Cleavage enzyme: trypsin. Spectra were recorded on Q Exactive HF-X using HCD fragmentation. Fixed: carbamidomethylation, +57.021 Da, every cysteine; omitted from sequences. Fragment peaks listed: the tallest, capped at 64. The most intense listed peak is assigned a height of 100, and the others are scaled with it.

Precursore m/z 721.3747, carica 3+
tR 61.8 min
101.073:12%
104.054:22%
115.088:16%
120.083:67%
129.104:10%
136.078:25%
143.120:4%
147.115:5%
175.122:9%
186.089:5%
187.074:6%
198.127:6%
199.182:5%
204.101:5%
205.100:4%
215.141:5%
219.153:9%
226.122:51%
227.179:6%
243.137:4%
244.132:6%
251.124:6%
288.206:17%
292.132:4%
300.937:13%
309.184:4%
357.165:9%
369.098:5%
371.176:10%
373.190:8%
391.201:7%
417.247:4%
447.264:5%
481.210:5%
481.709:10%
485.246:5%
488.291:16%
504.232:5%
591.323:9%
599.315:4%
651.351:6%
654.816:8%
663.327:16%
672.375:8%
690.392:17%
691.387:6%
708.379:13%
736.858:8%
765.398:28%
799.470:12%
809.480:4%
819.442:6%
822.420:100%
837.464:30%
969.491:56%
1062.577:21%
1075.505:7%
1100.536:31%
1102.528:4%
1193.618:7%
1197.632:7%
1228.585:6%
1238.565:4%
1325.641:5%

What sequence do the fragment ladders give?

The precursor appears at m/z 721.3747 with charge 3+; its neutral mass is 2161.102 Da.

y ions in order from the C-terminus, measured from water plus a proton (19.018):
y1 175.122: +156.104 = R
y2 288.206: +113.084 = L/I
y3 417.247: +129.041 = E
y4 488.291: +71.044 = A
y5 651.351: +163.060 = Y
y6 708.379: +57.028 = G
y7 765.398: +57.019 = G
y8 822.420: +57.022 = G
y9 969.491: +147.071 = F
y10 1100.536: +131.045 = M
y11 1228.585: +128.049 = Q
y12 1325.641: +97.056 = P
Delta (MH+ - last y): 836.47 = a gap, not read here

In the b series, reading runs from the N-terminus and begins at a proton (1.007):
b2 244.132: +243.125 = a mass that would fit D + K, or R + S
b3 391.201: +147.069 = F
b5 591.323: +200.122 = a mass that would fit L/I + S, or T + V
b6 690.392: +99.069 = V
b7 837.464: +147.072 = F
b9 1062.577: +225.113 = a mass that would fit P + Q
b10 1193.618: +131.041 = M

That gives [243.125 Da]F[200.122 Da]VFPQMFGGGYAELR; these steps do not settle the rest. Any L could be I.

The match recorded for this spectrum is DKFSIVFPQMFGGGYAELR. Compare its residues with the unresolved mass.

The gap of 243.125 is DK, calculated 243.122.
The gap of 200.122 is SI, calculated 200.116.
Calculated mass 2161.067 Da; observed 2161.102 Da.

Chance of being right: 99%
Explained peaks:
immonium Q 101.073
immonium M 104.054
immonium F 120.083
immonium Y 136.078
y1 175.122
internal-FG 205.100
internal-EL-CO 215.141
b2-H2O 226.122
internal-EL 243.137
b2 244.132
y2 288.206
internal-GYA 292.132
internal-PQM 357.165
b3-H2O 373.190
b3 391.201
y3 417.247
internal-FSIV 447.264
y9++ 485.246
y4 488.291
internal-FPQM 504.232
b5 591.323
y5 651.351
y12-NH3++ 654.816
y12++ 663.327
b6-H2O 672.375
b6 690.392
y6 708.379
y13++ 736.858
y7 765.398
b7-H2O 819.442
y8 822.420
b7 837.464
y9 969.491
b9 1062.577
y10 1100.536
b10 1193.618
y11 1228.585
y12 1325.641